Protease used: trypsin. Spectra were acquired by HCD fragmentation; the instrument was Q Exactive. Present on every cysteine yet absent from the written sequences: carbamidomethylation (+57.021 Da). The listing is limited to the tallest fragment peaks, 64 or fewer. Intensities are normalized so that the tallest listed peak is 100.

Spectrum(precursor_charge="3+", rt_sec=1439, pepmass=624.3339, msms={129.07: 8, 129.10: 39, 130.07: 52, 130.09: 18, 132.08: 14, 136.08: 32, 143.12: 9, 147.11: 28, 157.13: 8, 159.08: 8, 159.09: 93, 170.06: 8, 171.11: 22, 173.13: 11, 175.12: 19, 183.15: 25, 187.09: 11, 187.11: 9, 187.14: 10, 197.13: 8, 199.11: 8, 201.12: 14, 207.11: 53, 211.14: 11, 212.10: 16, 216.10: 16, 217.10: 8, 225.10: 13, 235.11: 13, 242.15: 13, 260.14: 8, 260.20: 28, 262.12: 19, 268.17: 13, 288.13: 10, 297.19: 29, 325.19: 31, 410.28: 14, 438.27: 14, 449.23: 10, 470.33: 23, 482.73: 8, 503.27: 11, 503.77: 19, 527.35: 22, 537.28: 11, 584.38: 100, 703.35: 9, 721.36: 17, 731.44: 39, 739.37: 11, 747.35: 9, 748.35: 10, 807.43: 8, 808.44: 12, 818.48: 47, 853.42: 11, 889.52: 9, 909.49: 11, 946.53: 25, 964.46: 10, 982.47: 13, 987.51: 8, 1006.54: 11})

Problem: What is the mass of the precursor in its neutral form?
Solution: 1869.980 Da, where the mass equals 3 times (m/z − 1.00728).

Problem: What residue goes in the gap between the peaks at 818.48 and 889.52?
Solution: Gap of 71.04 observed, consistent with residue mass 71.04 for alanine (A).

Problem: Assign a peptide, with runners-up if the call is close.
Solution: LQSHATTWGASFGGPIIK
Reliability: 99%
Not ruled out: none found

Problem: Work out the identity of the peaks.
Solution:
m/z 129.07: internal GA
m/z 129.10: y1-H2O
m/z 130.09: y1-NH3
m/z 147.11: y1
m/z 159.08: internal AS
m/z 159.09: immonium W
m/z 183.15: internal PI-CO
m/z 187.14: y3²⁺
m/z 207.11: internal SF-CO
m/z 211.14: internal PI
m/z 212.10: internal GGP
m/z 216.10: internal QS
m/z 217.10: internal SF-H2O
m/z 225.10: internal SH
m/z 235.11: internal SF
m/z 242.15: b2
m/z 260.14: b5-H2O²⁺
m/z 260.20: y2
m/z 262.12: internal FGG
m/z 268.17: internal GPI
m/z 288.13: internal TW
m/z 325.19: internal GGPI
m/z 470.33: y4
m/z 482.73: b9-H2O²⁺
m/z 527.35: y5
m/z 537.28: b5
m/z 584.38: y6
m/z 721.36: b7-H2O
m/z 731.44: y7
m/z 739.37: b7
m/z 818.48: y8
m/z 889.52: y9
m/z 946.53: y10
m/z 964.46: b9-H2O
m/z 982.47: b9

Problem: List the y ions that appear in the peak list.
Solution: y1, y2, y3, y4, y5, y6, y7, y8, y9 and y10.

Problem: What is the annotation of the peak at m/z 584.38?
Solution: Ion: y6. m/z: 584.38. Corresponds to the last 6 residues (GGPIIK), charge 1+.

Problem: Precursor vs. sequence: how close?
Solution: The m/z calculates to 624.3319, so the error is +3.3 ppm.

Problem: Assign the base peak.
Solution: Peak m/z 584.38 -> y6: the last 6 residues (GGPIIK), charge 1+.